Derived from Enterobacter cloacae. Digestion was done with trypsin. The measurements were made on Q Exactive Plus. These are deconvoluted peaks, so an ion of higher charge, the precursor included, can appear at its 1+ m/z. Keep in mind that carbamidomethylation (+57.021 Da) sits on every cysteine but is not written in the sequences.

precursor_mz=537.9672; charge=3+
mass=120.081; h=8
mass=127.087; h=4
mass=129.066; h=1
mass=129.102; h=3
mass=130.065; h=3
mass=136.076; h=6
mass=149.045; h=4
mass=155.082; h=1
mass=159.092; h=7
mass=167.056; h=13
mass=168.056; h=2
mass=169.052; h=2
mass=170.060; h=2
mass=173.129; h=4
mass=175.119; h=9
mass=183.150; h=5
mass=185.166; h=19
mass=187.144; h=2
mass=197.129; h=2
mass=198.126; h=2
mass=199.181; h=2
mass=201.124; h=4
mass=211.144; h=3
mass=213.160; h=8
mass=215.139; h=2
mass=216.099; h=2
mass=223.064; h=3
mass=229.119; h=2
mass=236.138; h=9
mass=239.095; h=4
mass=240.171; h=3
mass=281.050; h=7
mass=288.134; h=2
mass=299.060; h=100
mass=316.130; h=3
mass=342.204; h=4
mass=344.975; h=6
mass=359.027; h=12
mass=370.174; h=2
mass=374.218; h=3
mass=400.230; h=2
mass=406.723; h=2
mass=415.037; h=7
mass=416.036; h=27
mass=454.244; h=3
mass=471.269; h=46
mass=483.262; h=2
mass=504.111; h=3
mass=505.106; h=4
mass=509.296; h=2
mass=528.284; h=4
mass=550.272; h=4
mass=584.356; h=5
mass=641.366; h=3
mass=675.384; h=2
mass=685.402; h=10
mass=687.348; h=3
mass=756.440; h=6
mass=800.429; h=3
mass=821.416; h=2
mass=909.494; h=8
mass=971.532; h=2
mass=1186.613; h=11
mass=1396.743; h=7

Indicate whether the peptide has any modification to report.
No modification to report.

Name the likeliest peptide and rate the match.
{"VIEWLSQATLPAQR": "secure, 99%"}

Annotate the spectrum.
immonium W	159.092
y1	175.119
a2	185.166
b2	213.160
y4++	236.138
b3	342.204
y3	374.218
y4-NH3	454.244
y4	471.269
b4	528.284
y5	584.356
b5	641.366
y6	685.402
y7	756.440
b8-H2O	909.494
y9	971.532

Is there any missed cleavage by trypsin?
No.

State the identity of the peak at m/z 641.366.
m/z 641.366 is b5: the first 5 residues (VIEWL), charge 1+.

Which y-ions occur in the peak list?
y1, y3, y4, y5, y6, y7 and y9.